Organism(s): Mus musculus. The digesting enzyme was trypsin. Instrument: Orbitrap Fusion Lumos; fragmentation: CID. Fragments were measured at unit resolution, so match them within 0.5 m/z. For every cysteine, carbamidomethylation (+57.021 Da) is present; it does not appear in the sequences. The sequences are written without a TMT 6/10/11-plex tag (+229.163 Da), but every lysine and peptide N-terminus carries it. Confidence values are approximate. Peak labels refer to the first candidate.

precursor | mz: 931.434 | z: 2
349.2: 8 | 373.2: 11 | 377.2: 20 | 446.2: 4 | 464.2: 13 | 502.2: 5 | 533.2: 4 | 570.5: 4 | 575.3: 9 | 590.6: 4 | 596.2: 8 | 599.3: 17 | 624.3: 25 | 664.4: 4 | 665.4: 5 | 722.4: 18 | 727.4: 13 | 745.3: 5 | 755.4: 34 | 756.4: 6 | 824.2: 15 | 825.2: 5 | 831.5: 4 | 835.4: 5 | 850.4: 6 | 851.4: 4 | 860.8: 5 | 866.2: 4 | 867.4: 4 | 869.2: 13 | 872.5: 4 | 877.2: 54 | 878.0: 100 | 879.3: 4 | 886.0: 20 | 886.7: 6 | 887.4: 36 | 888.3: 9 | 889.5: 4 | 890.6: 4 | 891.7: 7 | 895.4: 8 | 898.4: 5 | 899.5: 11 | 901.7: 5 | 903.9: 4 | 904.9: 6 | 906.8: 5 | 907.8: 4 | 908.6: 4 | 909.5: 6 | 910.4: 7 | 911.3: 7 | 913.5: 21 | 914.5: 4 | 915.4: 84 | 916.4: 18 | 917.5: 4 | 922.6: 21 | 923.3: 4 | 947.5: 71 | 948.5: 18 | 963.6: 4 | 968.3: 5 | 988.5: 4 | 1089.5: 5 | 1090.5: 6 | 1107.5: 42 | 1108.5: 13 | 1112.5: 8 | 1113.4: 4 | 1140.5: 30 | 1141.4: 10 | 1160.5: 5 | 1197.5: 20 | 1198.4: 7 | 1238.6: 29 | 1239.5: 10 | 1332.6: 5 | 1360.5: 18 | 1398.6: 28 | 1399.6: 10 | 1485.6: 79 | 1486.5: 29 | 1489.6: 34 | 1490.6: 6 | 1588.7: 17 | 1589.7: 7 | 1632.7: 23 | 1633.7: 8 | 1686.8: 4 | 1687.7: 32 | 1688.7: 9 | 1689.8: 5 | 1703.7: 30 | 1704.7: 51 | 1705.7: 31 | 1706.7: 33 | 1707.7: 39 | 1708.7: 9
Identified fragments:
a1 349.2
y3 373.2
b1 377.2
b2-H2O 446.2
b2 464.2
y4 502.2
a3 596.2
b3 624.3
y5 665.4
y6 722.4
a4 727.4
b4 755.4
b4 isotope 756.4
y7 850.4
y7 isotope 851.4
a5 887.4
b5-NH3 898.4
b5 915.4
b5 isotope 916.4
prec-H2O++ 922.6
y8 947.5
y8 isotope 948.5
y9-H2O 1089.5
y9-NH3 1090.5
y9 1107.5
y9 isotope 1108.5
a7 1112.5
b7 1140.5
b7 isotope 1141.4
b8 1197.5
b8 isotope 1198.4
y10 1238.6
y10 isotope 1239.5
a9 1332.6
b9 1360.5
y11 1398.6
y11 isotope 1399.6
y12 1485.6
y12 isotope 1486.5
b10 1489.6
b10 isotope 1490.6
b11 1588.7
b11 isotope 1589.7
b12 1687.7
b12 isotope 1688.7
Sequences that fit:
1) FSCMCPQGYEVVR (prob. 99%)
Monoisotopic mass: 1860.8524 Da
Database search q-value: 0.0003
Protein match: EGF-containing fibulin-like extracellular matrix protein 1 (Efemp1, Q8BPB5)
Position in protein: 316-328
Order taken from the database: none